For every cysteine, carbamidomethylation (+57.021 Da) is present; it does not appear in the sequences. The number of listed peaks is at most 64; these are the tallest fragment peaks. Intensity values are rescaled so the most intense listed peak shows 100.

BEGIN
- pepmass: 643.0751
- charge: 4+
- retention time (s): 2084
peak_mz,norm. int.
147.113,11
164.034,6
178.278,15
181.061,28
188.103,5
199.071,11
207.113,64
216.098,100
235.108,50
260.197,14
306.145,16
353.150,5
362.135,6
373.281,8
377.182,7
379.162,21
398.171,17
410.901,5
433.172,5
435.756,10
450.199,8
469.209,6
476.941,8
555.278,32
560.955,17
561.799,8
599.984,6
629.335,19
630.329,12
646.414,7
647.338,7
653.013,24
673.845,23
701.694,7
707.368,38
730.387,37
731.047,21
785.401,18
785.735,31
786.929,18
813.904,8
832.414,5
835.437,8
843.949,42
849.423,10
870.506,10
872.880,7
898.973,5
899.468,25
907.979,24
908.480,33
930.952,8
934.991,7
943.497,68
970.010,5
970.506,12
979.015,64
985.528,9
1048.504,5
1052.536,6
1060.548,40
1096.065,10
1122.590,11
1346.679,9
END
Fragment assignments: 147.113 (y1), 260.197 (y2), 373.281 (y3), 646.414 (y6), 870.506 (y8), 435.756 (y8++), 985.528 (y9), 1122.590 (y10), 561.799 (y10++), 630.329 (y11++), 1346.679 (y12), 673.845 (y12++), 730.387 (y13++), 786.929 (y14++), 843.949 (y15++), 907.979 (y16++), 943.497 (y17++), 629.335 (y17+++), 979.015 (y18++), 653.013 (y18+++), 1060.548 (y19++), 707.368 (y19+++), 1096.065 (y20++), 731.047 (y20+++), 785.401 (y21+++), 216.098 (b2), 379.162 (b3), 450.199 (b4), 835.437 (y15-NH3++), 898.973 (y16-H2O++), 899.468 (y16-NH3++), 934.991 (y17-NH3++), 970.010 (y18-H2O++), 970.506 (y18-NH3++), 199.071 (b2-NH3), 362.135 (b3-NH3), 433.172 (b4-NH3), 188.103 (a2), 207.113 (int. YA-CO), 235.108 (int. YA), 306.145 (int. AYA), 377.182 (int. AYAA), 398.171 (int. YAY), 469.209 (int. YAYA), 785.735 (y21+++ isotope), 908.480 (y16++ isotope)
What it could be:
- SQYAYAAQNLLSHHDSHSSVILK | 99%
Molecular formula: C113H173N33O36
Monoisotopic mass: 2568.2721 Da
Source protein: Cyclin-T1 (CCNT1, O60563)
Position in protein: 416-438
Organism: Homo sapiens

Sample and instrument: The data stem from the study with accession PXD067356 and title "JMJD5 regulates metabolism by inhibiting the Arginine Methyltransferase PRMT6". Organisms in this study: Homo sapiens and Mus musculus. The sample: genotype: JMJD5 wild type. Protease used: trypsin. Fragmentation was carried out by HCD, with Orbitrap Fusion Lumos as the instrument.